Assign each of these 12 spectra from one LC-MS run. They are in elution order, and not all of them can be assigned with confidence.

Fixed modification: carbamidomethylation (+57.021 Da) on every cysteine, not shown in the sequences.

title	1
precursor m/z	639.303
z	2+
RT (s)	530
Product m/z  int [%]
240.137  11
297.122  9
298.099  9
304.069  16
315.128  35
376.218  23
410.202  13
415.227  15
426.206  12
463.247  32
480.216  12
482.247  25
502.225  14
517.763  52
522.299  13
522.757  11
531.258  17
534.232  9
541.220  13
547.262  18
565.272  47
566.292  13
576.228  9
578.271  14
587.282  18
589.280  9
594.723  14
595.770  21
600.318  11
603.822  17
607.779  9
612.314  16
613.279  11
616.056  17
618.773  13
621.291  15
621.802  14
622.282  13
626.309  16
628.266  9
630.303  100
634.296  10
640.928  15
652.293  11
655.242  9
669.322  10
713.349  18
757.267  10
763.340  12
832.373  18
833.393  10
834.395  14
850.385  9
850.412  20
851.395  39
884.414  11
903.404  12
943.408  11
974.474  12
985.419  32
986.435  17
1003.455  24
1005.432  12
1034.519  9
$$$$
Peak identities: y3 +TQK (376.218) | y4 +S (463.247) | y5 +Y (626.309) | y6 +S (713.349) | y7 +H (850.412) | y8^2 +L (482.247) | y9 +A (1034.519) | y9^2 (517.763) | b3 +ENA (315.128) | b5 +LH (565.272) | b6 +S (652.293) | b9 +YST (1003.455) | b9^2 (502.225) | y7-17 (833.393) | b3-18 (297.122) | b3-17 (298.099) | b4-18 (410.202) | b5-18 (547.262) | b6-18 (634.296) | b9-18 (985.419) | b9-17 (986.435) | prec-18^2 (630.303)
Hits:
* ENALHSYSTQK, probability 99%
Modified residues: none
Molecular formula: C54H84N16O20
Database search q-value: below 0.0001
Organism: Homo sapiens

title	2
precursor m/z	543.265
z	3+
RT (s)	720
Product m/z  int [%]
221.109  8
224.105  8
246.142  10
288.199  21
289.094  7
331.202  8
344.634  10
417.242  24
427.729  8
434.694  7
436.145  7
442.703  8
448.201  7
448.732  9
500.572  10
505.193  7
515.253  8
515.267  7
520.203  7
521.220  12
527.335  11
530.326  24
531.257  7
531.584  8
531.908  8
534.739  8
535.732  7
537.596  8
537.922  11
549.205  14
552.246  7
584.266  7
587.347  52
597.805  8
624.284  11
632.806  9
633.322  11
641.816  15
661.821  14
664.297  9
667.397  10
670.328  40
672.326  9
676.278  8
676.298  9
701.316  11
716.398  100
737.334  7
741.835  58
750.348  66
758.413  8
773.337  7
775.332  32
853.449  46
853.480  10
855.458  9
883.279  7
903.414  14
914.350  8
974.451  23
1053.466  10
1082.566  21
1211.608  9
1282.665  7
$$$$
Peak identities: y2 +LR (288.199) | y3 +E (417.242) | y4 +L (530.326) | y5 +G (587.347) | y6 +E (716.398) | y7 +H (853.449) | y9 +TQ (1082.566) | y10 +E (1211.608) | y11^2 +A (641.816) | y12^2 +G (670.328) | y13^2 +C (750.348) | b7 (775.332) | b9^2 +HE (521.220) | y11-18^2 (632.806) | y12-17^2 (661.821) | y13-17^2 (741.835) | prec-17^3 (537.596) | internal CGA (289.094)
Hits:
* KCGAETQHEGLELR, probability 99%
Modified residues: only the fixed ones
Molecular formula: C66H110N22O24S
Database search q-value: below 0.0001
Organism: Homo sapiens

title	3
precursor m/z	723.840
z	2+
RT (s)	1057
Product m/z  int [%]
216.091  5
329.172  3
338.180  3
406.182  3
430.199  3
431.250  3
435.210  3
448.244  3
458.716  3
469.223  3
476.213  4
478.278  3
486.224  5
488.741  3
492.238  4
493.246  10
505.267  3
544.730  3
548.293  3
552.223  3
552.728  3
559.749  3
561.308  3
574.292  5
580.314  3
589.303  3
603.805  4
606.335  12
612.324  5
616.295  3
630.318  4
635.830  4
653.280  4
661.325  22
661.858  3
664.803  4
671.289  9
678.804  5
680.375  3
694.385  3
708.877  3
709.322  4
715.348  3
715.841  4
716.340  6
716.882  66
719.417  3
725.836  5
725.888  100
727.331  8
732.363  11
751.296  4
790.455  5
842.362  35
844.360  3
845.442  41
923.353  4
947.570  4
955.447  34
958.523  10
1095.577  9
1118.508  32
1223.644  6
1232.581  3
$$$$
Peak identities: y6 (727.331) | y7 +D (842.362) | y8 +L (955.447) | y9 +Y (1118.508) | y9^2 (559.749) | y10^2 +I (616.295) | b4 (492.238) | y6-18 (709.322) | y8-18^2 (469.223) | y11-17^2 (664.803)
Hits:
* TNIYLDEEGHQK, probability 90%
Modified residues: none
Molecular formula: C62H95N17O23
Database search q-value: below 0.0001
Organism: Homo sapiens

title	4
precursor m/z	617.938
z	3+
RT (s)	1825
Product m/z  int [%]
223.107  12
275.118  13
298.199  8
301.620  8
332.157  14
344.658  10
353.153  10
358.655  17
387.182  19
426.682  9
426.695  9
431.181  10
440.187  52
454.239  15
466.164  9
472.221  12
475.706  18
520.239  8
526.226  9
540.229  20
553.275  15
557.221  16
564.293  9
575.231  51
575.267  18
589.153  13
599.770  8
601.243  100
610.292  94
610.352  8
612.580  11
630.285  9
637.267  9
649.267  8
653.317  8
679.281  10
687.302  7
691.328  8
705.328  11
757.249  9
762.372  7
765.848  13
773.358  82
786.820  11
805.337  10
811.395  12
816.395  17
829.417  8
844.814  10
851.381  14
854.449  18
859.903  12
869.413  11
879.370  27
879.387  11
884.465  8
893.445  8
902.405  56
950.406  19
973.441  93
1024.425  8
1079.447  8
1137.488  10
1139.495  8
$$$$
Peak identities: y4 (553.275) | y5 +G (610.292) | y6 +Y (773.358) | y6^2 (387.182) | y7 +E (902.405) | y8 +A (973.441) | b7^2 (358.655) | b8 +Y (879.370) | b8^2 (440.187) | b9 +A (950.406) | b9^2 (475.706) | b10 +E (1079.447) | b10^2 (540.229) | y12-18^2 (687.302) | b6-18 (601.243) | b8-18^2 (431.181) | a8 (851.381) | internal PYA (332.157)
Hits:
* HHEGGTPYAEYGGWYK, probability 90%
Modified residues: none
Molecular formula: C86H110N22O25
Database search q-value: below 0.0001
Organism: Homo sapiens

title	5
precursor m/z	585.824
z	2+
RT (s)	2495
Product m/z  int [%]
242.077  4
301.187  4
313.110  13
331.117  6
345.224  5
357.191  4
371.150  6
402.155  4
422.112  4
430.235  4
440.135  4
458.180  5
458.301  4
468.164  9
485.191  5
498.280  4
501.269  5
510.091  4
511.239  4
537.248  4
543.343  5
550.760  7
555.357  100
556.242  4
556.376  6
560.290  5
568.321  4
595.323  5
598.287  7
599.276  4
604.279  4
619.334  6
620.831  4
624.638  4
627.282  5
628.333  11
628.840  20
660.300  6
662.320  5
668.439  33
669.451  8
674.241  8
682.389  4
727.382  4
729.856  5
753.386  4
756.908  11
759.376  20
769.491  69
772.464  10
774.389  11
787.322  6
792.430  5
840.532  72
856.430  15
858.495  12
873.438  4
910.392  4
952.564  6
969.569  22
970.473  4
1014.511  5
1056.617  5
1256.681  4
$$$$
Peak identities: y3 +AVR (345.224) | y4 +I (458.301) | y5 +P (555.357) | y6 +L (668.439) | y7 +T (769.491) | y8 +A (840.532) | y9 +E (969.569) | y10 +S (1056.617) | b4 (402.155) | y9-17 (952.564) | b3-18 (313.110) | b5-18 (485.191) | b6-18 (598.287) | b6-17 (599.276)
Hits:
* NSEATLPIAVR, probability 99%
Modified residues: none
Molecular formula: C50H87N15O17
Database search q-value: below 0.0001
Organism: Homo sapiens

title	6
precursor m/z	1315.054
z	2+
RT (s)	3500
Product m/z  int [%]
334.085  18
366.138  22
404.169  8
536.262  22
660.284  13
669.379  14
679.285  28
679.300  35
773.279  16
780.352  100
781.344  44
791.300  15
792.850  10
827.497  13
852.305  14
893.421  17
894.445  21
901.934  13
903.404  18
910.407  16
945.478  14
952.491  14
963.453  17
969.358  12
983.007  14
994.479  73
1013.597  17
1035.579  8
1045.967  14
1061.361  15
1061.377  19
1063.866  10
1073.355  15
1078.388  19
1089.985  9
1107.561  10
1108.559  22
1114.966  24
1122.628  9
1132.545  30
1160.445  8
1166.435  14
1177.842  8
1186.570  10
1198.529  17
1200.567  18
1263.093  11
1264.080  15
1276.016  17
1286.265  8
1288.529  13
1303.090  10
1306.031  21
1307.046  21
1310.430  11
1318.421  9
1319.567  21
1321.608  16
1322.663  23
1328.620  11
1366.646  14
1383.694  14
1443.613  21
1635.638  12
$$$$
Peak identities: y7 (679.300) | y8 +T (780.352) | y9 +I (893.421) | y10 +T (994.479) | y11 +I (1107.561) | b8 (1078.388) | b12 (1635.638) | b8-17 (1061.361) | prec-18^2 (1306.031)
Hits:
* ELCEQECEWEEITITGSDGSTR, probability 90%
Modified residues: only the fixed ones
Molecular formula: C106H165N29O45S2
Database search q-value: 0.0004
Organism: Homo sapiens

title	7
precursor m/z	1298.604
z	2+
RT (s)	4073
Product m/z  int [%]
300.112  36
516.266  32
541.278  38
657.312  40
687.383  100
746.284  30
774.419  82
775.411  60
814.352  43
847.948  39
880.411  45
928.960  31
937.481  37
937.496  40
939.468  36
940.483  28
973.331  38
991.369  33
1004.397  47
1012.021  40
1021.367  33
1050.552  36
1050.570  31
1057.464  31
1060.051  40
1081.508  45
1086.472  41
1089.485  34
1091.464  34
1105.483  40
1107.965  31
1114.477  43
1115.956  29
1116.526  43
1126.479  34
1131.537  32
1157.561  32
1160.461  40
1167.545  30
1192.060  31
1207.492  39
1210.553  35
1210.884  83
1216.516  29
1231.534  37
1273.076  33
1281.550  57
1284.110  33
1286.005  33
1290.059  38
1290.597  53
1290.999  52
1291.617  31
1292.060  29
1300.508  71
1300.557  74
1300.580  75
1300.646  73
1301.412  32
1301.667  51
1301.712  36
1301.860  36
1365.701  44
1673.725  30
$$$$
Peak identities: y6 (687.383) | y7 +S (774.419) | y8 +Y (937.481) | y9 +L (1050.570) | y12 +TDV (1365.701)
Hits:
* LENEGSDEDIETDVLYSPQMALK, probability 60%

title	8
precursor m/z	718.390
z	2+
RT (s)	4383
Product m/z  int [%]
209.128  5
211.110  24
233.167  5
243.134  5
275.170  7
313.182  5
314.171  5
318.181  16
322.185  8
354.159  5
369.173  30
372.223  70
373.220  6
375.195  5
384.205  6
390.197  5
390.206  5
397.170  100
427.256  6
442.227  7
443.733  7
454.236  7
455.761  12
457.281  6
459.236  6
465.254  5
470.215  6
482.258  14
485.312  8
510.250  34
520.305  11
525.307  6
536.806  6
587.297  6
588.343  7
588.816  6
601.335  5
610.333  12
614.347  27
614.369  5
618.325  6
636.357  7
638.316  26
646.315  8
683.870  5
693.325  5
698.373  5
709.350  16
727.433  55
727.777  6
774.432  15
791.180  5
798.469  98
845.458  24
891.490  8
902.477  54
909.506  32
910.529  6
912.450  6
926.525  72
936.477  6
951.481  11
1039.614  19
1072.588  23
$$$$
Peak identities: y6 (727.433) | y7 +A (798.469) | y8 +Q (926.525) | y9 +L (1039.614) | y9^2 (520.305) | b3 +CHV (397.170) | b4 +L (510.250) | b5 +Q (638.316) | b6 +A (709.350) | y8-17 (909.506) | a3 (369.173) | a4 (482.258)
Hits:
* CHVLQARDLAPR, probability 75%

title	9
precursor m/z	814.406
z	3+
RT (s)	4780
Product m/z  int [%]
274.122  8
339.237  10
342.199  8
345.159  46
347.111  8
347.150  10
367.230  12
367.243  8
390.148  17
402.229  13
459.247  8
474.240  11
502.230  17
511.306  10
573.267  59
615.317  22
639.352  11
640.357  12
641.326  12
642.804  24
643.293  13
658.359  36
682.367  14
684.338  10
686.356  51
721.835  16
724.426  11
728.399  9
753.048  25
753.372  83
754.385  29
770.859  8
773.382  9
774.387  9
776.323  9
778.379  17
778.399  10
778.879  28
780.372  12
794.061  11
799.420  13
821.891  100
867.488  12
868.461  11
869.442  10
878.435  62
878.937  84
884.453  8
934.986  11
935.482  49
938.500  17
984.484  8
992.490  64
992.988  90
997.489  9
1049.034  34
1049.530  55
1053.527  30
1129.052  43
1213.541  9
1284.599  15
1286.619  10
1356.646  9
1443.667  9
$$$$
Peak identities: y4 (511.306) | y5 +Q (639.352) | y6 +D (754.385) | y8 +AL (938.500) | y9 +D (1053.527) | y10 +C (1213.541) | y11 +A (1284.599) | y11^2 (642.804) | y13^2 +SA (721.835) | y14^2 +L (778.379) | y15^2 +S (821.891) | y16^2 +L (878.435) | y17^2 +L (934.986) | y18^2 +D (992.490) | y19^2 +L (1049.034) | y20^2 +C (1129.052) | b3 +ALC (345.159) | b5 +LD (573.267) | b6 +L (686.356) | y16-18^2 (869.442) | b8-18 (868.461) | a6 (658.359) | internal LC (274.122) | internal LDL (342.199) | internal LCLD (502.230) | y14^2 iso1 (778.879) | y16^2 iso1 (878.937) | y18^2 iso1 (992.988) | y19^2 iso1 (1049.530)
Hits:
* ALCLDLLSLSAACDALDQHNLK, probability 99%
Modified residues: only the fixed ones
Molecular formula: C103H173N29O35S2
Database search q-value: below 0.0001
Organism: Homo sapiens

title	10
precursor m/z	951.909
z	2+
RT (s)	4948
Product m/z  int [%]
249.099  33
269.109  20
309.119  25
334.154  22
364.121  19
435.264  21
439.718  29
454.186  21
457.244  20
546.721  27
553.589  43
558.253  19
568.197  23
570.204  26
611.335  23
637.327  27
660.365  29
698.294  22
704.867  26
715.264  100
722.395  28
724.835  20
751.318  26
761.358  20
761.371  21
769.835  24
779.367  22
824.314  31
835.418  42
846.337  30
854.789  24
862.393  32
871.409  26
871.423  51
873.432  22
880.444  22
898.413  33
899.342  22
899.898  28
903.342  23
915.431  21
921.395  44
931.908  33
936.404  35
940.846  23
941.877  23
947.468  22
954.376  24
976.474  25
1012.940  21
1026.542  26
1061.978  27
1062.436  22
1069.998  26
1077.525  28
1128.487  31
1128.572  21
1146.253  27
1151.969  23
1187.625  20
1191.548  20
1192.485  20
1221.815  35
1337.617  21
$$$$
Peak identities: y3 +FLR (435.264) | y5 +SD (637.327) | y7 +SF (871.423) | b5 (568.197) | b6 +F (715.264) | b2-18 (249.099) | b3-18 (364.121)
Hits:
* HEDGEFWMSFSDFLR, probability 90%
Modified residues: none
Molecular formula: C87H115N21O26S
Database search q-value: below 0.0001
Organism: Homo sapiens

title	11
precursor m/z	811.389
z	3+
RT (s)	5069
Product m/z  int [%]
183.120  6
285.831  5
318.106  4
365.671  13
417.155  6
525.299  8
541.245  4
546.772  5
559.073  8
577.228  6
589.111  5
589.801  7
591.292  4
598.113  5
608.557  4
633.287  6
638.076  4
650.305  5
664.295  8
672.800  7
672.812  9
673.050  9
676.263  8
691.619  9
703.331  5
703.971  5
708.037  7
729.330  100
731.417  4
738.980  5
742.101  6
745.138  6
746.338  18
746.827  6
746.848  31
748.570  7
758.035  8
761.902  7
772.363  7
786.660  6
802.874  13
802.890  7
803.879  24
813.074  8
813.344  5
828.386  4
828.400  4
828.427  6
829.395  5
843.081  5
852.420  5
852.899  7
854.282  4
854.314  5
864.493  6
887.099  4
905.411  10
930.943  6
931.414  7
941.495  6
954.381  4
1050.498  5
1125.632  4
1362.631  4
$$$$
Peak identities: y6 (729.330) | y7 +V (828.400) | y8 +L (941.495) | b11^2 (672.812) | b12^2 +F (746.338) | b13^2 +L (802.890) | b14^2 +V (852.420) | b9-18 (1050.498) | internal PLFDET (703.331)
Hits:
* DLHPLFDETFEFLVPAEPCR, probability 60%

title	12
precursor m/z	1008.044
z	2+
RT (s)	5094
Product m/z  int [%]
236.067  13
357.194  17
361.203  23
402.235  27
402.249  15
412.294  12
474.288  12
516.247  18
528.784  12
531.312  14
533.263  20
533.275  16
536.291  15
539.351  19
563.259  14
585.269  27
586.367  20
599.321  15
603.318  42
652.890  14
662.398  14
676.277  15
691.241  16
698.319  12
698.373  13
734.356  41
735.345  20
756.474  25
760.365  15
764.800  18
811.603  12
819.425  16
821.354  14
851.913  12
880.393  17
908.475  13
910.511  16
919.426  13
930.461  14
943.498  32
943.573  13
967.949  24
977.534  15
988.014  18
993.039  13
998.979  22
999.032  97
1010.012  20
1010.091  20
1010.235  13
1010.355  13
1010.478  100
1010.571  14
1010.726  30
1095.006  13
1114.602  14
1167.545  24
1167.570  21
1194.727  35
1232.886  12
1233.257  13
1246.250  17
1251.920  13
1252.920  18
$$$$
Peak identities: y3 +NIR (402.249) | y5 +LA (586.367) | y7 +AV (756.474) | y11 (1194.727) | b4 (533.275) | b6 +CQ (821.354) | y12-18^2 (652.890) | b4-17 (516.247) | b5-17 (676.277) | prec-18^2 (999.032)
Hits:
* QQYLCQPLLDAVLANIR, probability 90%
Modified residues: only the fixed ones
Molecular formula: C89H147N25O26S
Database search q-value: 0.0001
Organism: Homo sapiens

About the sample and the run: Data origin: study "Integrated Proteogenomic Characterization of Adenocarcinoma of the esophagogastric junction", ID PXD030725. Source organism: Homo sapiens. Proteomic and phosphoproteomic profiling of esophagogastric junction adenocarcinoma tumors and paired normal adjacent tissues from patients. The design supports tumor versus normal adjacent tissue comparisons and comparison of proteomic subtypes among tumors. Sample conditions: material: esophagogastric junction tissue. The proteins underwent trypsin digestion. Instrument of acquisition: autoflex.